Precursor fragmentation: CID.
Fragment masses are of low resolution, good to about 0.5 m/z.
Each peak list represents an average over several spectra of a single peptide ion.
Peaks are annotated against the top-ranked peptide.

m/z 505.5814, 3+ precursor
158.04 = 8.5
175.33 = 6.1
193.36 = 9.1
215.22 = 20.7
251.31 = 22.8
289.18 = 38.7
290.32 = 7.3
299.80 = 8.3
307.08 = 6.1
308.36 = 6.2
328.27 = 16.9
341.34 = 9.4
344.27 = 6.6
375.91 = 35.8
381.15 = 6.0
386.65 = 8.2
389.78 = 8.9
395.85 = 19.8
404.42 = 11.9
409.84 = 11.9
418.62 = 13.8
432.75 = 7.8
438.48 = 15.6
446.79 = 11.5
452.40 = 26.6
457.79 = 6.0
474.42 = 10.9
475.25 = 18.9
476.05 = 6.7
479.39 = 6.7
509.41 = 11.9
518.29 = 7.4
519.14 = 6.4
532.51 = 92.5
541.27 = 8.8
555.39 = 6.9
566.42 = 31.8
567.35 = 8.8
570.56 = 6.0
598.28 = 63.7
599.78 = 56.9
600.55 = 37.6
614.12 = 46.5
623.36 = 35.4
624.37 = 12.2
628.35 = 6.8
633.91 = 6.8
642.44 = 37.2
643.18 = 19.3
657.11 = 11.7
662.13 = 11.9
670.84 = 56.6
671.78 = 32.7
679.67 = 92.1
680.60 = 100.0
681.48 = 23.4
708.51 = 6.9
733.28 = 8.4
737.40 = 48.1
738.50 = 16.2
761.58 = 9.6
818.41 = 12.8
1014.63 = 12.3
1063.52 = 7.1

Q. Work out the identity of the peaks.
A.
  175.33 y1
  215.22 y2-NH3
  251.31 b2++
  289.18 y3
  308.36 b4++
  389.78 b5++
  418.62 b6++
  446.79 b7++
  452.40 y4
  475.25 b8++
  479.39 y11++
  509.41 y5
  532.51 b10++
  566.42 y6
  567.35 y6 isotope
  614.12 b11++
  623.36 y7
  624.37 y7 isotope
  642.44 b12++
  662.13 b13-H2O++
  670.84 b13++
  680.60 y8
  681.48 y8 isotope
  737.40 y9
  738.50 y9 isotope
  818.41 b6-NH3
  1014.63 y12
  1063.52 b10

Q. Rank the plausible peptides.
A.
  (tmt)-RDGGYGGGGGYGGR - almost certain

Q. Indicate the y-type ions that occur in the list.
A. y1, y3, y4, y5, y6, y7, y8, y9, y11 and y12.

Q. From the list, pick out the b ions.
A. b2, b4, b5, b6, b7, b8, b10, b11, b12 and b13.

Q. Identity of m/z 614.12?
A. At m/z 614.12 the ion is b11++, which denotes the first 11 residues (RDGGYGGGGGY), charge 2+.